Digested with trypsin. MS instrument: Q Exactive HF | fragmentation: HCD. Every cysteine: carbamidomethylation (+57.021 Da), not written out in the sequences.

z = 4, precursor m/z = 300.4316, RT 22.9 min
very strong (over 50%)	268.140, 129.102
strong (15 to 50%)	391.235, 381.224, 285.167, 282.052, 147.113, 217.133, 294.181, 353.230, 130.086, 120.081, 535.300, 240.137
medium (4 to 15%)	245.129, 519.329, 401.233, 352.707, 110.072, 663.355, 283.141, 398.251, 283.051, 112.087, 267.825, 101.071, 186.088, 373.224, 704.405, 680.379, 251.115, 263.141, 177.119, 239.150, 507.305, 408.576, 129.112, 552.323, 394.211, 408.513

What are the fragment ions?
101.071 a_1 | 112.087 imm(R-NH3) | 120.081 imm(F) | 129.102 y_1-H2O | 129.112 imm(R) | 130.086 y_1-NH3 | 147.113 y_1 | 186.088 int. GQ | 217.133 int. PF-CO | 239.150 b_4-H2O++ | 245.129 int. PF | 267.825 y_7+++ | 268.140 b_2-NH3 | 283.141 int. PGQ | 285.167 b_2 | 294.181 y_2 | 352.707 y_6++ | 373.224 y_3-H2O | 381.224 b_3-NH3 | 391.235 y_3 | 398.251 b_3 | 401.233 y_7++ | 519.329 y_4 | 535.300 b_5-NH3 | 552.323 b_5 | 663.355 b_6-NH3 | 680.379 b_6 | 704.405 y_6

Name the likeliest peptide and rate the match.
QRLPGQKPFK
Reliability: 0.99